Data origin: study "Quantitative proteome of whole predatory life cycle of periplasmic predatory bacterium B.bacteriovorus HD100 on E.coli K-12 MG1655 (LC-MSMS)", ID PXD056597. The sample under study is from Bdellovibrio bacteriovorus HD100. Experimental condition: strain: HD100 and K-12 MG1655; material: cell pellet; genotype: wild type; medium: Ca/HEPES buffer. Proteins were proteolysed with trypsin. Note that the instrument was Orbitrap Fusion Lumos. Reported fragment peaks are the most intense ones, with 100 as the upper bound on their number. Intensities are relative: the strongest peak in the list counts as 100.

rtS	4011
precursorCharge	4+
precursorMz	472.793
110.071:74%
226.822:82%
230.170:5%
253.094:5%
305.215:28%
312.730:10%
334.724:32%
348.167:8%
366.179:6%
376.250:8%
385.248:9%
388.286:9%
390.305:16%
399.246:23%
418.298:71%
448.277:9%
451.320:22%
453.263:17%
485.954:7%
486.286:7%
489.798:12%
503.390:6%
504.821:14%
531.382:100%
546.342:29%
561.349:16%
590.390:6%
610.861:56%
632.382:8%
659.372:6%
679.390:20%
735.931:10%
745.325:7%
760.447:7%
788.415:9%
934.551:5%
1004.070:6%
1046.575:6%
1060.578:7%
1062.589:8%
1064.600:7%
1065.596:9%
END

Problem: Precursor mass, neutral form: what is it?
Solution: Neutral mass: 1887.143 Da; formula: (m/z − 1.00728) × 4.

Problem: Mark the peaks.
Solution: 531.382: b2, 110.071: immonium H, 418.298: b1, 610.861: y7(2+), 334.724: b3(2+), 546.342: y6(2+), 305.215: whole tag, 399.246: b4(2+), 451.320: y1, 679.390: y8(2+), 453.263: y8(3+), 390.305: a1, 489.798: y5(2+), 735.931: y9(2+), 590.390: y2-NH3, 503.390: a2

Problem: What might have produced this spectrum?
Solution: (tmtpro)-ILHELELERK(tmtpro)
ID confidence: almost certain